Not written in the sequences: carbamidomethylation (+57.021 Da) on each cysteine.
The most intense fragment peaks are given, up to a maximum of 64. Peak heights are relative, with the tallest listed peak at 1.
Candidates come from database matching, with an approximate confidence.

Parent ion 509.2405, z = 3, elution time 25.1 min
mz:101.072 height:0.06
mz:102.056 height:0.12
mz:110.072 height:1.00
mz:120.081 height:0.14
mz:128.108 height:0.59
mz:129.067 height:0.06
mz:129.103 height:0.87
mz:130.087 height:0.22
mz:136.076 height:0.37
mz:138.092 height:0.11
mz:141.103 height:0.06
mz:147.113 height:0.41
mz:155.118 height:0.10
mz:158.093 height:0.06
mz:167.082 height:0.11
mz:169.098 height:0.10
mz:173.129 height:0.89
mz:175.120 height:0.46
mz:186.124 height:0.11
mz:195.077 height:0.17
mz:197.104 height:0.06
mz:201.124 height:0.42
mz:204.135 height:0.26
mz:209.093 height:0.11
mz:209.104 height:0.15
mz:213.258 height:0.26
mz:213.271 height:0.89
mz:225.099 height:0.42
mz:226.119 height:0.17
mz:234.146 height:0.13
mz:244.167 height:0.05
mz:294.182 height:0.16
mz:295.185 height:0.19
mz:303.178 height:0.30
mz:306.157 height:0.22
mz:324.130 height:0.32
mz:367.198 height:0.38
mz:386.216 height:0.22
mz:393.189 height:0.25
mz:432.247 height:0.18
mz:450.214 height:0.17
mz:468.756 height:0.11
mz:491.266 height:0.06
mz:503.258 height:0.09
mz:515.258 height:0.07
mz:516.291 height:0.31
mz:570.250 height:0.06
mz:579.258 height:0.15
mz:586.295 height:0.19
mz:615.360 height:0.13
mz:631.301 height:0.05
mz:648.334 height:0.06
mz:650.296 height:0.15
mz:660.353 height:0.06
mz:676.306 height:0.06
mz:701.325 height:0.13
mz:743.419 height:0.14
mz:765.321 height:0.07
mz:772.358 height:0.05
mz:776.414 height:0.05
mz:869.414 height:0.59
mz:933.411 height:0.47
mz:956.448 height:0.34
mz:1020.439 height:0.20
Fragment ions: 175.120: y1 +R | 303.178: y3 +GA | 450.214: y4 +M(+15.99) | 579.258: y5 +E | 650.296: y6 +A | 765.321: y7 +D | 933.411: y9 +PA | 1020.439: y10 +S | 201.124: b2 +VT | 676.306: b14++ | 158.093: y1-NH3 | 386.216: y4-CH4SO | 515.258: y5-CH4SO | 586.295: y6-CH4SO | 701.325: y7-CH4SO | 772.358: y8-CH4SO | 869.414: y9-CH4SO | 956.448: y10-CH4SO | 570.250: y11-H2O++ | 173.129: a2 | 306.157: PAH internal | 393.189: PAHS internal | 102.056: imm(E) | 110.072: imm(H)
Sequences that fit:
1. VTPAHSPADAEM(+15.99)GAR, 99%
Mods: oxidation on M12 | Formula: C62H100N20O23S | Monoisotopic mass: 1524.6991 Da | Backbone bonds with an ion: 9 of 14 | Source protein: Valine--tRNA ligase, mitochondrial (VARS2, Q5ST30) | Residues whose order the peaks leave open: V1-T2, P3-H5, P7-A8, G13-A14

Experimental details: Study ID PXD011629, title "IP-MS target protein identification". Experimental condition: material: SDS-PAGE gel band of immunoprecipitate; treatment: immunoprecipitation with monoclonal antibody; extract: antibody pull-down, in-gel digest. Digested with trypsin. Tandem mass spectra were obtained by HCD.